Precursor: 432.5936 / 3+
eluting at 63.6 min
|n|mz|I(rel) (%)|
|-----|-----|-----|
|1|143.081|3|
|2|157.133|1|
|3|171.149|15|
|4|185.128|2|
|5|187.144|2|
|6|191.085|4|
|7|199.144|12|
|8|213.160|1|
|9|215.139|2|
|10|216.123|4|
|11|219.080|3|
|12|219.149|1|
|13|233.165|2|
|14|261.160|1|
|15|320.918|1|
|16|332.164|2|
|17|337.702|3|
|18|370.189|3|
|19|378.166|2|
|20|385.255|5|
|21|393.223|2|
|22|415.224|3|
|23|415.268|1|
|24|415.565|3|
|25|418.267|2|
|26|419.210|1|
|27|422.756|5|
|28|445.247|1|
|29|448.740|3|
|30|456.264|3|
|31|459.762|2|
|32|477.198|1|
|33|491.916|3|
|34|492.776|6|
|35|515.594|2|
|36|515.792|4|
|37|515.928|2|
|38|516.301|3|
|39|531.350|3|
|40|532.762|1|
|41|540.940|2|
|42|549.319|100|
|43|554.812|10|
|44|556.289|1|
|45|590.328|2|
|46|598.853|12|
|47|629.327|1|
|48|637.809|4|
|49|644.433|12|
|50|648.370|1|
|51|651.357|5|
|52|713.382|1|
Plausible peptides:
  VVLNLKEDPLR, 99%
PTMs: none
Monoisotopic mass: 1294.7609 Da
Error: -1.5 ppm
Matched intensity: 57%
Cleavages seen: 5 of 10
Precursor neutral mass: 1294.759 Da
Order taken from the database: N4-K6, E7-D8, P9-R11
Marked peaks: 171.149 [a2] | 199.144 [b2] | 213.160 [int(VL)] | 385.255 [y3] | 456.264 [b8 2+] | 492.776 [y8 2+] | 549.319 [y9 2+] | 598.853 [y10 2+] | 629.327 [y5]

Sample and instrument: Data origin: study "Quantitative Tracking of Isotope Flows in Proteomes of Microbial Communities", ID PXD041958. For digestion, trypsin was used. The measurements used LTQ Orbitrap Velos as the mass spectrometer and CID for fragmentation.